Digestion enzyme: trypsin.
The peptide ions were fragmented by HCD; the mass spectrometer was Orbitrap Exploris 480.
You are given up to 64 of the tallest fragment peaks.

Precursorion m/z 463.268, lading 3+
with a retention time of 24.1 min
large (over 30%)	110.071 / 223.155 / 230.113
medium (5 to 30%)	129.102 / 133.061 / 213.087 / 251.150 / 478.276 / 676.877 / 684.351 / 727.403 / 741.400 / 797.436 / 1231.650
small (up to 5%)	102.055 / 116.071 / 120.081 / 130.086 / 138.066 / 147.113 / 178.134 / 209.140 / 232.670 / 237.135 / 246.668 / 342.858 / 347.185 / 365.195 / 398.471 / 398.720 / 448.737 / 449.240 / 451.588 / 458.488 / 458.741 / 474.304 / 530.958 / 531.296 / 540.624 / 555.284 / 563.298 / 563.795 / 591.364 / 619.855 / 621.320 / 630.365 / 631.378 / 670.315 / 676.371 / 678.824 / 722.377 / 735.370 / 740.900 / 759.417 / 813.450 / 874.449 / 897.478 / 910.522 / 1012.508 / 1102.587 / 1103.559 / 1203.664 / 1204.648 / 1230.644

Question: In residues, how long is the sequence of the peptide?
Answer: Residues: 11.

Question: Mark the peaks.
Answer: 147.11 = y1 +K, 684.35 = y5, 797.44 = y6 +I, 910.52 = y7 +L, 237.14 = b2 +HV, 365.20 = b3 +Q, 478.28 = b4 +I, 591.36 = b5 +L, 129.10 = y1-H2O, 130.09 = y1-NH3, 347.19 = b3-H2O, 209.14 = a2, 110.07 = imm H

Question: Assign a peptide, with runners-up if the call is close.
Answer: HVQILISRYMK, probability 0.99

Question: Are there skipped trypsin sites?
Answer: Yes: after R8 (1 in all).

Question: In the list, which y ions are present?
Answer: y1, y5, y6 and y7.